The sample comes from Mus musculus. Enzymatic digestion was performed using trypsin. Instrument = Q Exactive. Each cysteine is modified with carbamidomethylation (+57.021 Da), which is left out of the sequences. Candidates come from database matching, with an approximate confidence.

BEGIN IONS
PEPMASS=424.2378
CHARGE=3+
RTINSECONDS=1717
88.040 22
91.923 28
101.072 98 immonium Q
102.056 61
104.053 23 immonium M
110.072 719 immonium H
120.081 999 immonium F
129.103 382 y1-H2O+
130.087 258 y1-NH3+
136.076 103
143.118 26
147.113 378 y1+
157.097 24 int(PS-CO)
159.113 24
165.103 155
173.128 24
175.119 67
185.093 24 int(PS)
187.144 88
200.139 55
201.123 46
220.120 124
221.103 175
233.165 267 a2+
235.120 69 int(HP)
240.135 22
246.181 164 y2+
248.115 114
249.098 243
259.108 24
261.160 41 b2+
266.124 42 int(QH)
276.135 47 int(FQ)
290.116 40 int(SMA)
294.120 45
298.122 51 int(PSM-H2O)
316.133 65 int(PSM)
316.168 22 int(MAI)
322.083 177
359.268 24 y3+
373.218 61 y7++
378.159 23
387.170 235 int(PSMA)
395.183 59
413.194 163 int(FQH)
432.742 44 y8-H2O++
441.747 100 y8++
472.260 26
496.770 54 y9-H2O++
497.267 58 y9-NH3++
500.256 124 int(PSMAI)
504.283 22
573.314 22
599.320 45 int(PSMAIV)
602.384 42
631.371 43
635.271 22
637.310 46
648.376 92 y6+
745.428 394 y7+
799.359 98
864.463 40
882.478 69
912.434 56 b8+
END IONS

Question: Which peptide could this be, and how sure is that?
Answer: LFQHPSMAIVK
Assignment confidence: very high

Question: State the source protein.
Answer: DnaJ heat shock protein family (Hsp40) member C13 (Dnajc13, D4AFX7), residues 569 to 579.